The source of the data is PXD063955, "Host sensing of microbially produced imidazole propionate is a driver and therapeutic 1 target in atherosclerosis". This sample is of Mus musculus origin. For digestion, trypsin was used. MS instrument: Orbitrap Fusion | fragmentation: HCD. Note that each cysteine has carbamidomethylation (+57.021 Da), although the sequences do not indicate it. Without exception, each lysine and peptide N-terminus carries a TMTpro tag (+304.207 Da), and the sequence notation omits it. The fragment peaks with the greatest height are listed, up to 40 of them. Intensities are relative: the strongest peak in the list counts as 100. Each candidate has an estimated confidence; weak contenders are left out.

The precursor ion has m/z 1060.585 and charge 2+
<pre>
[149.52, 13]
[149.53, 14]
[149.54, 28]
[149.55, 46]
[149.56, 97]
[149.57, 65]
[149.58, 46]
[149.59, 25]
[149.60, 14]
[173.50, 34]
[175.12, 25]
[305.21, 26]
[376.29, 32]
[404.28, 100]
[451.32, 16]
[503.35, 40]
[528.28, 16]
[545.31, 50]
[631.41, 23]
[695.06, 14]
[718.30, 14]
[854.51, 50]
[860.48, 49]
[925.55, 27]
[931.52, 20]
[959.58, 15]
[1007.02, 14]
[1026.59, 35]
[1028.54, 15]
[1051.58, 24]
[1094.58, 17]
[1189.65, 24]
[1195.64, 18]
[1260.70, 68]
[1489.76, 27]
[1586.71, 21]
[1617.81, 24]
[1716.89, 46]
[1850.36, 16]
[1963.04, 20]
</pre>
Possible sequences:
* VVQNDAYTAPVLPSSVR (near certain)
Modifications: only the fixed ones
Chemical formula: C88[13C]7H155N23[15N]2O29
Calculated monoisotopic mass: 2119.1598 Da
Explained intensity: 58%
Cleavages seen: 10 of 16
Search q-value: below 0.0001
From protein: Polymerase delta-interacting protein 3 (Poldip3, Q8BG81)
Residues: 230-246
Species: Mus musculus
Observed mass: 2119.155 Da
Stretches of unproven order: N4-D5, P10-L12, P13-V16
Matched peaks: y1 (175.12), cleaved tag (305.21), a1 (376.29), b1 (404.28), b2 (503.35), y5-NH3 (528.28), y5 (545.31), b3 (631.41), y8 (854.51), b5 (860.48), y9 (925.55), b6 (931.52), y10 (1026.59), p-H2O^2+ (1051.58), b7 (1094.58), y11 (1189.65), b8 (1195.64), y12 (1260.70), y14 (1489.76), y15 (1617.81), y16 (1716.89)